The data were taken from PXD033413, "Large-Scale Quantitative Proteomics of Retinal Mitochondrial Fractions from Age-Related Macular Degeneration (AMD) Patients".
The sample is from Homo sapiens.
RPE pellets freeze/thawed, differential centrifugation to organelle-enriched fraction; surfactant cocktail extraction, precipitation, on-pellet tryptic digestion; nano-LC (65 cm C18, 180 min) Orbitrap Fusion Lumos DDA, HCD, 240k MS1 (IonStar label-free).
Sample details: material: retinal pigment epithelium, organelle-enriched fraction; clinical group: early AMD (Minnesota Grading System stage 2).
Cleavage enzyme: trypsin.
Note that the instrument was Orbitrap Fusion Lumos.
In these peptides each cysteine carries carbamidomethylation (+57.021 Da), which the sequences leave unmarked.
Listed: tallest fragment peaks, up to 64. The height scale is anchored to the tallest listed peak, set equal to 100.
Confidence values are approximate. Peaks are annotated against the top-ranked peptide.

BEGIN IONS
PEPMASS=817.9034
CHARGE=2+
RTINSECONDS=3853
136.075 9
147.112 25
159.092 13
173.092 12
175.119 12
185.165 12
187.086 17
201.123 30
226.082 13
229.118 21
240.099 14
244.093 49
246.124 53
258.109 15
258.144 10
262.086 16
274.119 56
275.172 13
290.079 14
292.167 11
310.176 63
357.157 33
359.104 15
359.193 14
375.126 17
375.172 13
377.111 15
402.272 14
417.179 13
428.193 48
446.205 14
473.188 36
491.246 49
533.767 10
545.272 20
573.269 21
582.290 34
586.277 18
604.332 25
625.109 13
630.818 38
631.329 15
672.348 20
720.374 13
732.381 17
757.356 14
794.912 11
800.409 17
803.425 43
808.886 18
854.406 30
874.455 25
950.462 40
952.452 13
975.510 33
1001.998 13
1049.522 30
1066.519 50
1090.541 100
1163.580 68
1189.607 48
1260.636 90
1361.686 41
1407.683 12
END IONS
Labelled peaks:
147.11,y(1) +K
275.17,y(2) +Q
491.25,y(4) +SE
604.33,y(5) +I
732.38,y(6) +Q
803.43,y(7) +A
874.46,y(8) +A
975.51,y(9) +T
1090.54,y(10) +D
1189.61,y(11) +V
1260.64,y(12) +A
630.82,y(12)^2
1361.69,y(13) +T
274.12,b(2) +SW
375.17,b(3) +T
446.21,b(4) +A
545.27,b(5) +V
258.14,y(2)-17
672.35,y(13)-18^2
357.16,b(3)-18
428.19,b(4)-18
246.12,a(2)
808.89,p-18^2
173.09,internal-TA
201.12,internal-IS
240.10,internal-EQ-18
258.11,internal-EQ
159.09,W immonium
Peptide candidates: {"SWTAVDTAAQISEQK": 0.99}
Modifications: none
Molecular formula: C70H111N19O26
Share of listed intensity explained: 54%
Cleavages seen: 12 of 14
From protein: HLA class I histocompatibility antigen, alpha chain E (HLA-E, P13747)
Protein's organism: Homo sapiens